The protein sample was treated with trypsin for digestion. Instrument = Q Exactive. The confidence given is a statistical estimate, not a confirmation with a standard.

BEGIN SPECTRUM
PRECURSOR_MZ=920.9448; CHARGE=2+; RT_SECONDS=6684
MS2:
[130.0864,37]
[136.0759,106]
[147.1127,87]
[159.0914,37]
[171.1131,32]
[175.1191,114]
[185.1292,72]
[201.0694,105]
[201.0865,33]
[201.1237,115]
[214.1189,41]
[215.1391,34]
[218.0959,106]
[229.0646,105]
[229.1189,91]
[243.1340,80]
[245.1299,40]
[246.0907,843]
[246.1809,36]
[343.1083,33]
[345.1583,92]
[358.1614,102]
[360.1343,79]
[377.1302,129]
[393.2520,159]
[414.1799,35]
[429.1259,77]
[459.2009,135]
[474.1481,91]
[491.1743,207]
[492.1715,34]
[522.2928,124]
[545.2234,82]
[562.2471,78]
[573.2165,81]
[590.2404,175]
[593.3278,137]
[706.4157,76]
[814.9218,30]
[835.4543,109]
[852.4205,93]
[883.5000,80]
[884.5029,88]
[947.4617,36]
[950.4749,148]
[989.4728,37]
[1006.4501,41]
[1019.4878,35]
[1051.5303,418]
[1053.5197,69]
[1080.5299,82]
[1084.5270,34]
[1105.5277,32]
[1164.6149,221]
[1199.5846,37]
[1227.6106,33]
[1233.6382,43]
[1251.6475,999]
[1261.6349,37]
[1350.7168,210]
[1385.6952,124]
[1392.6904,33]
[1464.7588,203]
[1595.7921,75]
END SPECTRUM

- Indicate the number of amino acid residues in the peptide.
  Its length is 16 residues.

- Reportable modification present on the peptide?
  Negative.

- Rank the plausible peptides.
  MNMNVSLTEELADFVK
Chance of being right: 0.99

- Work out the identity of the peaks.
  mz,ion
130.09,y1-NH3
147.11,y1
185.13,internal LA
201.12,internal SL
214.12,internal NV
215.14,internal LT
218.10,a2
229.06,b2-NH3
243.13,internal EL
246.09,b2
246.18,y2
345.16,internal MNV
360.13,internal NMN
377.13,b3
393.25,y3
459.20,internal NMNV
474.15,b4-NH3
491.17,b4
562.25,a5
573.22,b5-NH3
590.24,b5
950.47,y8
1051.53,y9
1164.61,y10
1233.64,y11-H2O
1251.65,y11
1350.72,y12
1464.76,y13
1595.79,y14

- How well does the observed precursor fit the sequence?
  From the calculated m/z, 920.9446, an error of +0.2 ppm follows.